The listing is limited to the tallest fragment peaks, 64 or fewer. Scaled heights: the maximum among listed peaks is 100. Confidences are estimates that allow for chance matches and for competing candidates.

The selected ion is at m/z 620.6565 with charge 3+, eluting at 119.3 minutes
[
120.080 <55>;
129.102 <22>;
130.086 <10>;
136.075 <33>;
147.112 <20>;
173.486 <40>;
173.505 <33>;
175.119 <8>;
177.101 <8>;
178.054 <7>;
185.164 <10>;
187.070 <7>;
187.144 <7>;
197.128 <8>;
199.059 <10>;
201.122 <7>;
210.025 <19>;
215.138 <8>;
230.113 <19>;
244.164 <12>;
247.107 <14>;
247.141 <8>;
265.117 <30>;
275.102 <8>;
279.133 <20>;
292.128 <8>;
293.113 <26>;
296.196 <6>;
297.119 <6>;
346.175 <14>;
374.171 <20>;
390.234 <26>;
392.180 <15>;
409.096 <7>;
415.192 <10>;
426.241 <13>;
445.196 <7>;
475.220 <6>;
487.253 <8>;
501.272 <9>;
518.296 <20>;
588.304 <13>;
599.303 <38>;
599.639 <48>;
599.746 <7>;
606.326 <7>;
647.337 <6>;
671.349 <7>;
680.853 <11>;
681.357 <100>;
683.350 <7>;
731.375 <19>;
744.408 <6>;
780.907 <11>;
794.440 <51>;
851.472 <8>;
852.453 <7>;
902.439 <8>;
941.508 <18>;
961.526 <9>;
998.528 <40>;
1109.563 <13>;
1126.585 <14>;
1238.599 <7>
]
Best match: EYVLTQQGFIYQGSVK
Conf.: very high
Lower-ranked matches: none
Molecular formula: C86H130N20O26
Calculated monoisotopic mass: 1858.9465 Da
Error: +0.6 ppm
Explained intensity: 56%
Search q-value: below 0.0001
Organism: Mus musculus
Interpreted peaks:
imm. F	120.08
y1-H2O	129.10
y1-NH3	130.09
imm. Y	136.08
y1	147.11
int LT-CO	187.14
int LT-H2O	197.13
int LT	215.14
int TQ	230.11
a2	265.12
b2-H2O	275.10
int YQ	292.13
b2	293.11
b3-H2O	374.17
y4	390.23
b3	392.18
int TQQG	415.19
b4-H2O	487.25
y5	518.30
b5-H2O	588.30
y6	681.36
y7	794.44
y8	941.51
y9	998.53
y10-NH3	1109.56
y10	1126.59

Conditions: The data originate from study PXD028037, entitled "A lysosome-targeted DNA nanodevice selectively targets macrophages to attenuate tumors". Sample species: Mus musculus. Digestion protease: trypsin. Acquisition details: instrument Orbitrap Fusion Lumos, fragmentation HCD.